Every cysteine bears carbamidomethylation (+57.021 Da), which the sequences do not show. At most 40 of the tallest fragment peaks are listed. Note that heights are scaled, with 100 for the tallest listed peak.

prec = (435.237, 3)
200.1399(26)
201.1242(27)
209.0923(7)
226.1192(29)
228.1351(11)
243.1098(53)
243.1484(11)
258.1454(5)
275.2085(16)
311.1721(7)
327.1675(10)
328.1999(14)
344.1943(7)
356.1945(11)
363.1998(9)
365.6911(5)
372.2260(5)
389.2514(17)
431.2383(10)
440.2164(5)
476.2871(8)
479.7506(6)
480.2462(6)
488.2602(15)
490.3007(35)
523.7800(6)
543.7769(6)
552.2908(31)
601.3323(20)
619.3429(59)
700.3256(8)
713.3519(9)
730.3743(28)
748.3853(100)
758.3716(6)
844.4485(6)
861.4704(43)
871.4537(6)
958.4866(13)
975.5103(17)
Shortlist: {"TVGANLEETNKK": "99%"}
Elemental formula: C54H94N16O21 | Backbone bonds with an ion: 9 of 11 | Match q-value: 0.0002 | Order not shown by the fragments: T1-V2
What each peak is:
NL-CO internal	200.1399
b2	201.1242
NL internal	228.1351
GAN internal	243.1098
b3	258.1454
y2	275.2085
b4-H2O	311.1721
TNK internal	344.1943
GANL internal	356.1945
y6-H2O(2+)	365.6911
y3-NH3	372.2260
y3	389.2514
y7(2+)	431.2383
y8-NH3(2+)	479.7506
y8(2+)	488.2602
y4	490.3007
y9(2+)	523.7800
y10-NH3(2+)	543.7769
y10(2+)	552.2908
y5-H2O	601.3323
y5	619.3429
y6-H2O	730.3743
y6	748.3853
y7-NH3	844.4485
y7	861.4704
y8-NH3	958.4866
y8	975.5103

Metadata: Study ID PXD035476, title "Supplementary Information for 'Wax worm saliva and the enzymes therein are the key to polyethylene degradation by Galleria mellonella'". The sample derives from Galleria mellonella. The study asks whether wax worm (Galleria mellonella larva) saliva and its enzymes oxidize and depolymerize polyethylene. Saliva proteins were profiled by shotgun proteomics, and fractions from size exclusion and ion exchange chromatography were analysed to narrow down candidate oxidases. Peptides were produced with trypsin as the protease. The experiment used Q Exactive HF as its mass spectrometer.